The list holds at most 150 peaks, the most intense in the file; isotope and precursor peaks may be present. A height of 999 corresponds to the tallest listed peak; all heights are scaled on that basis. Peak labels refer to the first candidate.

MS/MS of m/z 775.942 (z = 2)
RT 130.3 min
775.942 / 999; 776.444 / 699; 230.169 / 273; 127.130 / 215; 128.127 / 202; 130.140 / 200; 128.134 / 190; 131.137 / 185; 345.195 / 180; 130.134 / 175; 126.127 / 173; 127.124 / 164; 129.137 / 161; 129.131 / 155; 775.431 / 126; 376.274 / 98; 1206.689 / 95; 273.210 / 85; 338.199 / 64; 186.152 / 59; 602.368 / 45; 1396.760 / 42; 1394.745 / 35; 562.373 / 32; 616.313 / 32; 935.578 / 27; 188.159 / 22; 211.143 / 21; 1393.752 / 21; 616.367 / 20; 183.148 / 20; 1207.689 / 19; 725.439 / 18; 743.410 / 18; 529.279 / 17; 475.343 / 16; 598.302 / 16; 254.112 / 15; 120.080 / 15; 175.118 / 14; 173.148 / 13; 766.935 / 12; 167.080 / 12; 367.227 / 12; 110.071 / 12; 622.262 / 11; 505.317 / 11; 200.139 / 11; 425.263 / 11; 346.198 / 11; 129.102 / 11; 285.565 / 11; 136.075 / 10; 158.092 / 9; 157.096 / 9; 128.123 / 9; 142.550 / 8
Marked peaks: 376.274 (y1), 475.343 (y2), 562.373 (y3), 725.439 (y4), 935.578 (y6), 1206.689 (y9), 345.195 (b1), 529.279 (b3), 616.313 (b4), 598.302 (b4-H2O), 766.935 (prec-H2O++), 775.942 (prec++), 136.075 (imm. Y), 230.169 (cleaved tag), 126.127 (reporter), 127.124 (reporter), 127.130 (reporter), 128.123 (reporter), 128.127 (reporter), 128.134 (reporter), 129.131 (reporter), 129.137 (reporter), 130.134 (reporter), 130.140 (reporter), 131.137 (reporter), 346.198 (b1 M+1), 776.444 (prec++ M+1), 1207.689 (y9 M+1)
Possible sequences:
- (+229.16)-DPSSPLYSVK(+229.16) (high, 99%)
Modified residues: a TMT 6/10/11-plex tag on the N-terminus and a TMT 6/10/11-plex tag on K10
Intensity explained: 85%
Bonds covered: 7 of 9
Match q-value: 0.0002
Measured neutral mass: 1549.869 Da

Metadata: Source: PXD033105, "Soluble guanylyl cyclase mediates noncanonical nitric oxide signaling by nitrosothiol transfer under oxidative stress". The study's record names Mus musculus and Rattus norvegicus. Peptides were produced with trypsin as the protease. Recorded on Q Exactive HF.